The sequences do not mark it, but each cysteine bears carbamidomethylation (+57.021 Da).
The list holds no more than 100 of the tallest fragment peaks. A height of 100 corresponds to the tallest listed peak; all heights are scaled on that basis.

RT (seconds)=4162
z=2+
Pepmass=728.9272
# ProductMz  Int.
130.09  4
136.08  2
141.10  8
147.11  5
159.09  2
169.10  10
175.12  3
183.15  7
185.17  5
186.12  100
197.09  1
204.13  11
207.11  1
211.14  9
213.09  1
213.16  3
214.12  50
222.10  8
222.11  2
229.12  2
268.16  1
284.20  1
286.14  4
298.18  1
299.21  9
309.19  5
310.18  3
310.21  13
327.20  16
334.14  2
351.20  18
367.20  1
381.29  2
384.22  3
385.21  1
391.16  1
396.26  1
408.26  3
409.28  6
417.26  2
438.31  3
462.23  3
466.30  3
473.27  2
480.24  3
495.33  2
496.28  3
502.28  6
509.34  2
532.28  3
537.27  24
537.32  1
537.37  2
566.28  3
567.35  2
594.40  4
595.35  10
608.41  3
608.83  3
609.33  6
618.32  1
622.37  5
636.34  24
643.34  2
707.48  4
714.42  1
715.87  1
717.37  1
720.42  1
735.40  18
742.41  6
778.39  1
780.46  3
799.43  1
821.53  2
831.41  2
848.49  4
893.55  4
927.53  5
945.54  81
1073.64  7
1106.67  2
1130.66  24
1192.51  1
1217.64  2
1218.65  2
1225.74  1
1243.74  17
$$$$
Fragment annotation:
- 147.11: y1
- 204.13: y2
- 351.20: y3
- 480.24: y4
- 537.27: y5
- 636.34: y6
- 735.40: y7
- 848.49: y8
- 945.54: y9
- 473.27: y9^2
- 1073.64: y10
- 537.32: y10^2
- 1130.66: y11
- 1243.74: y12
- 622.37: y12^2
- 214.12: b2
- 327.20: b3
- 384.22: b4
- 821.53: b8
- 1106.67: b11
- 130.09: y1-NH3
- 462.23: y4-H2O
- 618.32: y6-H2O
- 927.53: y9-H2O
- 1225.74: y12-H2O
- 197.09: b2-NH3
- 309.19: b3-H2O
- 310.18: b3-NH3
- 367.20: b4-NH3
- 186.12: a2
- 299.21: a3
- 720.42: precursor-NH3^2
- 183.15: int(PI-CO)
- 185.17: int(VL-CO)
- 211.14: int(PI)
- 213.16: int(VL)
- 286.14: int(VGE)
- 310.21: int(PIV)
- 334.14: int(GEF)
- 385.21: int(VVGE)
- 391.16: int(GEFG)
- 396.26: int(LGKP)
- 409.28: int(PIVV)
- 438.31: int(KPIV)
- 466.30: int(PIVVG)
- 595.35: int(PIVVGE)
Rank 1: NVLGKPIVVGEFGK (99%)
Elemental formula: C68H113N17O18
Theoretical neutral mass: 1455.8449 Da
Mass error: -3.5 ppm
Cleavages seen: 12 of 13
Species: Cajanus cajan

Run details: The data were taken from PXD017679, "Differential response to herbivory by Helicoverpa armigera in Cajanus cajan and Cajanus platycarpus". Material from Cajanus cajan was analysed. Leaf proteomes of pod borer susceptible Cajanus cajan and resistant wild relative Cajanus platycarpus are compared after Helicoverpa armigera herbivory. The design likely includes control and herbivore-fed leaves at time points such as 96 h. The protein sample was treated with trypsin for digestion. The data come from Q Exactive HF.